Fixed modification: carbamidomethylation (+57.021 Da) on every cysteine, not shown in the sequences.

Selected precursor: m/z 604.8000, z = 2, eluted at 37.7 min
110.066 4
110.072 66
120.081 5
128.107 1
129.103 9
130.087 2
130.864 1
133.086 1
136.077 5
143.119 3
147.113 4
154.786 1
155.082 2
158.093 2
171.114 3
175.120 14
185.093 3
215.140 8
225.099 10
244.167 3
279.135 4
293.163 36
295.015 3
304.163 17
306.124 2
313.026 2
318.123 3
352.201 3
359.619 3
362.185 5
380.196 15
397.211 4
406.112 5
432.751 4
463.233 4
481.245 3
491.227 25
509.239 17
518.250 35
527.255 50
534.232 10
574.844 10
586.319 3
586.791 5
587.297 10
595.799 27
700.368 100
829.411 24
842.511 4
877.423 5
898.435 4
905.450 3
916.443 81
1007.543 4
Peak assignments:
110.072: Imm-H
128.107: a1
143.119: int GL-CO
155.082: int PG
158.093: y1-NH3
171.114: int GL
175.120: y1
225.099: int HS
293.163: b2
304.163: y2
352.201: a3
362.185: b3-H2O
380.196: b3
397.211: int EPGL
481.245: a4
491.227: b4-H2O
509.239: b4
518.250: y9-H2O^2+
527.255: y9^2+
595.799: p-H2O^2+
700.368: y6
829.411: y7
898.435: y8-H2O
905.450: b8
916.443: y8
Peptide call: [Acetyl]-LHSEPGLEER, high
PTMs: acetylation on the N-terminus
Calculated monoisotopic mass: 1207.5833 Da
Mass error: +1.8 ppm
Matched intensity: 82%
Organism: Homo sapiens

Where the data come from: In terms of species, the sample is from Homo sapiens. MS2 fragmentation method: HCD.